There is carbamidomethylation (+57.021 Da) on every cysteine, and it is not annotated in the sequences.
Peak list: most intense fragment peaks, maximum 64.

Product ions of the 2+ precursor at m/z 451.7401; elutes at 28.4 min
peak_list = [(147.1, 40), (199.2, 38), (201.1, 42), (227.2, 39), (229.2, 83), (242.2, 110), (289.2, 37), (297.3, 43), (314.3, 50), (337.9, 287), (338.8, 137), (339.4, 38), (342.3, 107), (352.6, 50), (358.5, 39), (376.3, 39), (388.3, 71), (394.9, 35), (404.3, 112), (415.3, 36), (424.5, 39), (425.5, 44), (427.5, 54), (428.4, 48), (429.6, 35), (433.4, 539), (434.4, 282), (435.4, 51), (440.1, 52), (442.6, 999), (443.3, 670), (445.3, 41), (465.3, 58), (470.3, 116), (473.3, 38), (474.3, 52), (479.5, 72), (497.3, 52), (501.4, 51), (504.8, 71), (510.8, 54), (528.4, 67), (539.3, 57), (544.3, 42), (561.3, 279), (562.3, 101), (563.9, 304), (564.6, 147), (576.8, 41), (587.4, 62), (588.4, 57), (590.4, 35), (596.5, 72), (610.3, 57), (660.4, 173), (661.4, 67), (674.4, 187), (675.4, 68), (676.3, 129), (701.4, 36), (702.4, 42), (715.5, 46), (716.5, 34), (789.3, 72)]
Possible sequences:
1) IDIQGSGGR (0.50)
2) LDIQGSGGR (0.50)
Mass alone cannot separate the I and L versions.
Ion assignments for the first candidate:
mz,ion
201.1,a2
229.2,b2
289.2,y3
314.3,a3
337.9,y7(2+)
342.3,b3
376.3,y4
415.3,y5-H2O
433.4,y5
442.6,parent-H2O(2+)
470.3,b4
544.3,y6-NH3
561.3,y6
562.3,y6+i
674.4,y7
675.4,y7+i

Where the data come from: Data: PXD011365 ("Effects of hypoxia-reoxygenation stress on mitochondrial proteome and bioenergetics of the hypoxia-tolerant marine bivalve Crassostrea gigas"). Sample from Magallana gigas. The digestion used trypsin. The method of fragmentation was CID. Low-resolution MS/MS; allow 0.5 m/z on fragment masses.